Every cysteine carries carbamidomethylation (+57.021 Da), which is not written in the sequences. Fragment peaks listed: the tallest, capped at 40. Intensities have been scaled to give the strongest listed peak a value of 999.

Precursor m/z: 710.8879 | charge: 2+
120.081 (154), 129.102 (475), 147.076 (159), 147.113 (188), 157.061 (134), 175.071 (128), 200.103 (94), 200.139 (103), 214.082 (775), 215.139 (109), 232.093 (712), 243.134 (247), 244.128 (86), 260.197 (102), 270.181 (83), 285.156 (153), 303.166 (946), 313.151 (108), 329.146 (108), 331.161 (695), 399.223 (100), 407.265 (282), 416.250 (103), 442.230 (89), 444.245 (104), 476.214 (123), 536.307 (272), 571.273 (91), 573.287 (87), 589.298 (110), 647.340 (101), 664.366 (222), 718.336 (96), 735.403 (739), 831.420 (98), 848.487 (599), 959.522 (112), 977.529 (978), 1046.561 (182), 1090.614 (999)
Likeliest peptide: SSGVIEIAQEFLK
P(correct): 99%
Modifications: none; Chemical formula: C64H105N15O21; Precursor mass error: +0.2 ppm; Bonds covered: 11 of 12; Order taken from the database: none
Annotated peaks:
120.081 154 imm(F)
129.102 475 y(1)-H2O
147.076 159 a(2)
147.113 188 y(1)
157.061 134 b(2)-H2O
175.071 128 b(2)
200.103 94 internal AQ
200.139 103 ?
214.082 775 b(3)-H2O
215.139 109 internal IE-CO
232.093 712 b(3)
243.134 247 internal IE
244.128 86 internal SGV
260.197 102 y(2)
270.181 83 internal GVI
285.156 153 ?
303.166 946 a(4)
313.151 108 b(4)-H2O
329.146 108 internal AQE
331.161 695 b(4)
399.223 100 internal GVIE
407.265 282 y(3)
416.250 103 a(5)
442.230 89 internal EIAQ
444.245 104 b(5)
476.214 123 internal AQEF
536.307 272 y(4)
571.273 91 ?
573.287 87 b(6)
589.298 110 ?
647.340 101 y(5)-NH3
664.366 222 y(5)
718.336 96 ?
735.403 739 y(6)
831.420 98 ?
848.487 599 y(7)
959.522 112 y(8)-H2O
977.529 978 y(8)
1046.561 182 ?
1090.614 999 y(9)

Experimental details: Digestion enzyme: trypsin. Mass spectrometer: Orbitrap Exploris 480. Fragmentation method: HCD.